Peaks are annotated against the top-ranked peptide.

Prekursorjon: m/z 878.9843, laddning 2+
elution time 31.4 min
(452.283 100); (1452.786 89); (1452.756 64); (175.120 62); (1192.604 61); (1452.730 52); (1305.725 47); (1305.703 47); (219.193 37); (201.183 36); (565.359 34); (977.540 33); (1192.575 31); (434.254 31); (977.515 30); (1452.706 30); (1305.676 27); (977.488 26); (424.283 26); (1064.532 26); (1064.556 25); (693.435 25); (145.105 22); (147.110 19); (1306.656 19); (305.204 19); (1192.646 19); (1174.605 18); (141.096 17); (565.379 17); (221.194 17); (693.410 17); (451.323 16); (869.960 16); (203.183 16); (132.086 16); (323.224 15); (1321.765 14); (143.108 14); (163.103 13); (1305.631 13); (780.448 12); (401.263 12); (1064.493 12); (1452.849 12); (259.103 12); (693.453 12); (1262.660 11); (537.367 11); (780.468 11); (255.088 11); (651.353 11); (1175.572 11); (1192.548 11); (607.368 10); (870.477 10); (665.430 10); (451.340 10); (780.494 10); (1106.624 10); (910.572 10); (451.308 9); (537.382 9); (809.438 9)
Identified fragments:
m/z 175.120: y(1)
m/z 651.353: y(5)
m/z 977.515: y(9)
m/z 1064.532: y(10)
m/z 1192.604: y(11)
m/z 1305.676: y(12)
m/z 452.283: b(1)
m/z 565.359: b(2)
m/z 693.435: b(3)
m/z 780.448: b(4)
m/z 1106.624: b(8)
m/z 1174.605: y(11)-H2O
m/z 1175.572: y(11)-NH3
m/z 424.283: a(1)
m/z 537.367: a(2)
m/z 665.430: a(3)
m/z 870.477: prec-NH3(2+)
Leading candidate: [+304.2054]-FIQSPAGTLTFDR, 0.99
Error: +4.4 ppm
Intensity explained: 32%
Bond coverage: 6 of 12
Protein: Purple acid phosphatase (Ahy_A03g011025, A0A445DPC3)
Precursor neutral mass: 1755.954 Da
Residues whose order the peaks leave open: P5-T8, L9-D12

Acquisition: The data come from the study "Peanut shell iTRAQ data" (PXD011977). Material from Arachis hypogaea was analysed. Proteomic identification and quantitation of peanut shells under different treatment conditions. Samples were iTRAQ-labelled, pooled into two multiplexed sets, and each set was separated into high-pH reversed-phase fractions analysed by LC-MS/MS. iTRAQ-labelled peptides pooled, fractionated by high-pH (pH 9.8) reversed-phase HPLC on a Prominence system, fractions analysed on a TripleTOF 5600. Conditions of this sample: run type: fraction series; material: shell; extract: high-pH reversed-phase peptide fraction; itraq channels: mixed treatment conditions. Digested with trypsin. Measurements were performed with TripleTOF 5600 as the instrument.